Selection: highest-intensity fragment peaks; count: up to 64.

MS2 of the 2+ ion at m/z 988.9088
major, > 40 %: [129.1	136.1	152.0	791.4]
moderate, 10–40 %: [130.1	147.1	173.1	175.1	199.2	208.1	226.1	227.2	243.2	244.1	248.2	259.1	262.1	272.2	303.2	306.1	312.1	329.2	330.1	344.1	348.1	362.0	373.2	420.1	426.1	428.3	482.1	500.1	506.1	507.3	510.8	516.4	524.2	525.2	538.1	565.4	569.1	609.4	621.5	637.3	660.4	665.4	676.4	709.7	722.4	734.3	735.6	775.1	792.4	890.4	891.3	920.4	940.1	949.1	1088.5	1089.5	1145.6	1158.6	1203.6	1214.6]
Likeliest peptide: ILEGDHGS(ph)PAGEIDDEDK
Probability correct: 99%
Modified residues: phosphorylation on S8
Chemical formula: C78H122N21O37P
Bonds covered: 9 of 17
Source protein: Pericentriolar material 1 protein (Pcm1, Q9R0L6)
Location: 1722-1739
Species: Mus musculus
Observed mass: 1975.803 Da
Matched peaks: 129.1 is y1-H2O; 147.1 is y1; 199.2 is a2; 227.2 is b2; 262.1 is y2; 373.2 is y3-H2O; 506.1 is y4; 507.3 is y4 13C; 637.3 is a6; 665.4 is b6; 722.4 is b7; 734.3 is y6; 791.4 is b8-H3PO4; 792.4 is b8-H3PO4 13C; 920.4 is y8; 940.1 is precursor-H3PO4²⁺; 1088.5 is y10; 1089.5 is y10 13C; 1145.6 is b12-H3PO4; 1214.6 is y12-H3PO4

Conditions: Sample organism: Mus musculus. Data acquired on Orbitrap Fusion Lumos. The fragment scans are low resolution (about ±0.5 m/z).